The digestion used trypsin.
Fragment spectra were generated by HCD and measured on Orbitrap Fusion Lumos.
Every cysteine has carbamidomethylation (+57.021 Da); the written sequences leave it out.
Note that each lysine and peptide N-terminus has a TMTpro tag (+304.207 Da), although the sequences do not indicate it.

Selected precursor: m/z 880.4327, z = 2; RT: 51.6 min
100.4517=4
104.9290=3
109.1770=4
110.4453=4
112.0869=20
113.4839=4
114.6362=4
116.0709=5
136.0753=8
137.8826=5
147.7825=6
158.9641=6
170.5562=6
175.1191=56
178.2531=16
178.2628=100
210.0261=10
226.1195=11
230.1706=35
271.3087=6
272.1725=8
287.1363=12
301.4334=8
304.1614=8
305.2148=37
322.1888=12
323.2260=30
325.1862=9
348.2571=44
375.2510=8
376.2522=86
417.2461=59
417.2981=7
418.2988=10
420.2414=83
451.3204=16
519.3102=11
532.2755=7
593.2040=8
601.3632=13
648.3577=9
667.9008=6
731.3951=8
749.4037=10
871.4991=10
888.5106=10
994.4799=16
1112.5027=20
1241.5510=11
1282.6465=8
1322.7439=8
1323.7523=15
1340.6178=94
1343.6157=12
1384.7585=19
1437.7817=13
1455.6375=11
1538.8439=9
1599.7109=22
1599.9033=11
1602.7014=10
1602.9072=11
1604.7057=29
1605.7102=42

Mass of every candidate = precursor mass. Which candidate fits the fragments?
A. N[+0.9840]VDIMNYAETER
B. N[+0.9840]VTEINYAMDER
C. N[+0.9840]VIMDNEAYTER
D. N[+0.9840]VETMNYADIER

N[+0.9840]VETMNYADIER, listed as D.

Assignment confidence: near certain
Annotation: 175.1191 y_1 +R, 304.1614 y_2 +E, 417.2461 y_3 +I, 532.2755 y_4 +D, 1112.5027 y_9, 1241.5510 y_10 +E, 1340.6178 y_11 +V, 420.2414 b_1 +N[+0.9840], 519.3102 b_2 +V, 648.3577 b_3 +E, 749.4037 b_4 +T, 994.4799 b_6 +MN, 1343.6157 b_9 +YAD, 287.1363 y_2-NH3, 731.3951 b_4-H2O, 112.0869 R-NH3 immonium, 136.0753 Y immonium, 305.2148 intact tag